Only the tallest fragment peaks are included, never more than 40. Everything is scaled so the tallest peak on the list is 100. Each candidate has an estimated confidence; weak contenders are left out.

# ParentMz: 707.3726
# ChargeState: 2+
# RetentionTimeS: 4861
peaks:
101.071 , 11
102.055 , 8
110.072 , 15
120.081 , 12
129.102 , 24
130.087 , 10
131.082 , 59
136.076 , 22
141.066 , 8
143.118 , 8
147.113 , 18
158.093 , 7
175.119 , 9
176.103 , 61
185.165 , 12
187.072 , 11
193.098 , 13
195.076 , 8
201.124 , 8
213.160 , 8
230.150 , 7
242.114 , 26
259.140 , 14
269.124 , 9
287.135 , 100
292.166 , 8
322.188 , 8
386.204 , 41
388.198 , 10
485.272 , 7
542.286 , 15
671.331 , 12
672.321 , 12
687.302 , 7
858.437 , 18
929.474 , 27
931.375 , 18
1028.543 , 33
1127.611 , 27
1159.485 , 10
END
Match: (cam)-TQVVAGTNYYIK
Certainty: toss-up
Alternative assignments: nothing close
Measured neutral mass: 1412.731 Da
Assigned peaks: 287.135 -> b2 | 131.082 -> a1 | 386.204 -> b3 | 1028.543 -> y9 | 1127.611 -> y10 | 929.474 -> y8 | 129.102 -> y1-H2O | 136.076 -> immonium Y | 858.437 -> y7 | 147.113 -> y1 | 259.140 -> a2 | 101.071 -> immonium Q | 130.087 -> y1-NH3 | 269.124 -> b2-H2O | 485.272 -> b4

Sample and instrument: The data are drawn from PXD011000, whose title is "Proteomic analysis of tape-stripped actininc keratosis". The sample derives from Homo sapiens. Recorded for this sample: material: skin stratum corneum (tape strip); clinical group: actinic keratosis lesion. The enzyme used for digestion was trypsin. Fragmentation: HCD; instrument: Q Exactive.